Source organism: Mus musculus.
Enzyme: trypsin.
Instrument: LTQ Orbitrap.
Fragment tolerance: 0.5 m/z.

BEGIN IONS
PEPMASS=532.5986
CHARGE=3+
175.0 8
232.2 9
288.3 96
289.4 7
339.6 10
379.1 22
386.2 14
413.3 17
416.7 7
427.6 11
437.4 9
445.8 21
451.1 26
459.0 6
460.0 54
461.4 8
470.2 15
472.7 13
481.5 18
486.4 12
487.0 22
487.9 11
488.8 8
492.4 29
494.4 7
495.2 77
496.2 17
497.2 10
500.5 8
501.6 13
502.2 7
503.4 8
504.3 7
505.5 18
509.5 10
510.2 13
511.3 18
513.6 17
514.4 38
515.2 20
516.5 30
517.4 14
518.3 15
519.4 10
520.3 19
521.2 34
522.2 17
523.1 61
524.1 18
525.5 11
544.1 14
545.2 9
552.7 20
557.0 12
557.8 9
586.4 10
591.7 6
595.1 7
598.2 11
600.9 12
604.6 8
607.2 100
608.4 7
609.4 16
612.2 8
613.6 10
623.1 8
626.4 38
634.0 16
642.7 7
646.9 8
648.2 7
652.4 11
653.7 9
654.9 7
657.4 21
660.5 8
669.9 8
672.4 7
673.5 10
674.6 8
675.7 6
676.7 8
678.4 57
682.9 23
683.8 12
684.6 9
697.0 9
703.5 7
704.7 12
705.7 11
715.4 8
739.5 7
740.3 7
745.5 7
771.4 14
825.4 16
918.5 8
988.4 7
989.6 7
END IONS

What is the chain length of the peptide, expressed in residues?
A total of 14 residues.

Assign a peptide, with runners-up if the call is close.
VRAC(+57.02)GLNFADLM(+15.99)GR
Match confidence: 0.99

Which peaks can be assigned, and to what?
y1 +R	175.0
y2 +G	232.2
y3 +M(+15.99)	379.1
y4 +L	492.4
y5 +D	607.2
y6 +A	678.4
y7 +F	825.4
y7^2+	413.3
b6	657.4
b7 +N	771.4
b7^2+	386.2
b8 +F	918.5
b8^2+	460.0
b9^2+ +A	495.2
b10^2+ +D	552.7
b11^2+ +L	609.4
b12^2+ +M(+15.99)	682.9
y11-H2O^2+	626.4
y8^2+ or b4-NH3	470.2
y5 isotope	608.4